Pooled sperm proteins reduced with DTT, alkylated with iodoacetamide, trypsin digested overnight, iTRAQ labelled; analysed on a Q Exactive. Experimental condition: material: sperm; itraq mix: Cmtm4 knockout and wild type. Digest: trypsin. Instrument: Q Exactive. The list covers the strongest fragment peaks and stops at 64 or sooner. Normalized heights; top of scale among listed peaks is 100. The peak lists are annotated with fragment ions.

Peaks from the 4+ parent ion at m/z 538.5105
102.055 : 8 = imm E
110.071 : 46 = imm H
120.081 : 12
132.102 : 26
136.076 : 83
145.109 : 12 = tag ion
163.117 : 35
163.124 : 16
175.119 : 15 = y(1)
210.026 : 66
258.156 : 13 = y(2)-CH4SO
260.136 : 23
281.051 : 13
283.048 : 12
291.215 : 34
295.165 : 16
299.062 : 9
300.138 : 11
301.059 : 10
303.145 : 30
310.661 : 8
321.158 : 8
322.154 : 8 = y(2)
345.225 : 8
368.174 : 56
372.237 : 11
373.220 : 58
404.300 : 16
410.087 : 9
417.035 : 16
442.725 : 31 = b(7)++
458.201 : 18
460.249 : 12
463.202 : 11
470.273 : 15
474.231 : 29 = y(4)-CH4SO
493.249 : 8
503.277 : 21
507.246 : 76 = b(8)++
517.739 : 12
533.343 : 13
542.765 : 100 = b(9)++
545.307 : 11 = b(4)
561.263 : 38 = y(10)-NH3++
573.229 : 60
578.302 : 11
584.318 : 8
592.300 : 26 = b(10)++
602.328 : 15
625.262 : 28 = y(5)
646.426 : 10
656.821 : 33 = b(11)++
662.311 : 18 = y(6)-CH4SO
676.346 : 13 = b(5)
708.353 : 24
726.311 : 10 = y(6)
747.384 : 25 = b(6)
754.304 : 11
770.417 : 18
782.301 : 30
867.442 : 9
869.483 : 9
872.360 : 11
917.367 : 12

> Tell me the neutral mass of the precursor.
The expression (m/z − 1.00728) × 4 evaluates to 2150.013 Da.

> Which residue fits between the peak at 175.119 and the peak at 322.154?
A gap of 147.035 fits methionine (M) with oxidation, residue mass 147.035.

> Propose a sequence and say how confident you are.
#1 [iTRAQ4plex]-IASEMAHEAVELTSSEM[Oxidation]R [high, 99%]

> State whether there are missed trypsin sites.
No missed sites.